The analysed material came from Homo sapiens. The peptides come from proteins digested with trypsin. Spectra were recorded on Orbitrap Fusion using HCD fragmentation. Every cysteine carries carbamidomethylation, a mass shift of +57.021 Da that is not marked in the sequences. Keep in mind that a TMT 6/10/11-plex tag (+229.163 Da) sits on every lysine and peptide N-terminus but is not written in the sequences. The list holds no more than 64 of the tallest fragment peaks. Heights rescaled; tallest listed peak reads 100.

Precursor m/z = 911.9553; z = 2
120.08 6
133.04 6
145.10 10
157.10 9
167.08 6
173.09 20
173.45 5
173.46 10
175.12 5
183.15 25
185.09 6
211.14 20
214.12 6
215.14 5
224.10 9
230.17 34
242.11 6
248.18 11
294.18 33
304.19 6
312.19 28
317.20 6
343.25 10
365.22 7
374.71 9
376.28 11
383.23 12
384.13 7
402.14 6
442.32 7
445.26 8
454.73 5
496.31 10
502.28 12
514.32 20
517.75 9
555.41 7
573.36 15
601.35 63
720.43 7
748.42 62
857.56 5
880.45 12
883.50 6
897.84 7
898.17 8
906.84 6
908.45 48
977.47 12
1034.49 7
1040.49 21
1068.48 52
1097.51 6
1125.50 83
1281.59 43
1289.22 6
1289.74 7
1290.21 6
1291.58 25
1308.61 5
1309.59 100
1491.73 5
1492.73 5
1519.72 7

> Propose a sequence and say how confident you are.
SQGVFCCGPSPLTAI
How sure: 0.99

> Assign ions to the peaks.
[(304.19, "y3"), (514.32, "y5"), (317.20, "b1"), (445.26, "b2"), (502.28, "b3"), (601.35, "b4"), (748.42, "b5"), (908.45, "b6"), (1068.48, "b7"), (1125.50, "b8"), (1309.59, "b10"), (1519.72, "b12"), (496.31, "y5-H2O"), (1291.58, "b10-H2O"), (573.36, "a4"), (720.43, "a5"), (880.45, "a6"), (1040.49, "a7"), (1097.51, "a8"), (1281.59, "a10"), (1491.73, "a12"), (145.10, "internal TA-CO"), (157.10, "internal GV"), (167.08, "internal PS-H2O"), (173.09, "internal TA"), (183.15, "internal PL-CO"), (185.09, "internal PS"), (211.14, "internal PL"), (215.14, "internal LT"), (224.10, "internal GPS-H2O"), (242.11, "internal GPS"), (294.18, "internal PLT-H2O"), (312.19, "internal PLT"), (383.23, "internal PLTA"), (402.14, "internal CGPS"), (120.08, "imm. F"), (133.04, "imm. C(cam)"), (230.17, "tag ion"), (1492.73, "a12 13C")]

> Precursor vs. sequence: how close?
The mass error is +0.2 ppm, as the calculated m/z is 911.9551.

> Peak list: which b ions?
b1, b2, b3, b4, b5, b6, b7, b8, b10 and b12.

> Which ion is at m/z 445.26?
m/z 445.26 is assigned as b2, that is, the first 2 residues (SQ), charge 1+.